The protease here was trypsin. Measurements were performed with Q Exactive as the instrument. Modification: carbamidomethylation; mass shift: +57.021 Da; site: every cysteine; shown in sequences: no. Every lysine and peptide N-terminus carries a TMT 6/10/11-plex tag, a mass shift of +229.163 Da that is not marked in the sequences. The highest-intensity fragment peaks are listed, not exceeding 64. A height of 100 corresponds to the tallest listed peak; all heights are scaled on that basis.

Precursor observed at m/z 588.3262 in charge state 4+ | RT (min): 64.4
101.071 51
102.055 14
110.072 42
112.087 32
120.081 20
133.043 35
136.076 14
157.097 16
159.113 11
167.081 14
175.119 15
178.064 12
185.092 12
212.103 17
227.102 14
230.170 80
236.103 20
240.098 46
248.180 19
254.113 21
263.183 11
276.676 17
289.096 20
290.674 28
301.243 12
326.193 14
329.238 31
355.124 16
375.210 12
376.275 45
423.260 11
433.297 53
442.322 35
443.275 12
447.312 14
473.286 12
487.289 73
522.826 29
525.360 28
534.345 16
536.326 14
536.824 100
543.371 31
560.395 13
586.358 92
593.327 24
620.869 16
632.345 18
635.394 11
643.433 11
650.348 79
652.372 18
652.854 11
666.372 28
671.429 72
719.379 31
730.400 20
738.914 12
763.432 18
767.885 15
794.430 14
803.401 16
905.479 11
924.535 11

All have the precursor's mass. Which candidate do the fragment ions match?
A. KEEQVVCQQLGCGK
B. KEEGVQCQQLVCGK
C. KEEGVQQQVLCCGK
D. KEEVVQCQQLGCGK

Option A: KEEQVVCQQLGCGK. b and y ions matched in the spectrum: 12 for A, 4 for B, 4 for C and 10 for D.

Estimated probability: 0.99
Annotated peaks:
376.275: y1
433.297: y2
593.327: y3
650.348: y4
763.432: y5
423.260: b3(2+)
487.289: b4(2+)
536.824: b5(2+)
586.358: b6(2+)
666.372: b7(2+)
730.400: b8(2+)
794.430: b9(2+)
101.071: immonium Q
102.055: immonium E
133.043: immonium C(cam)
230.170: intact tag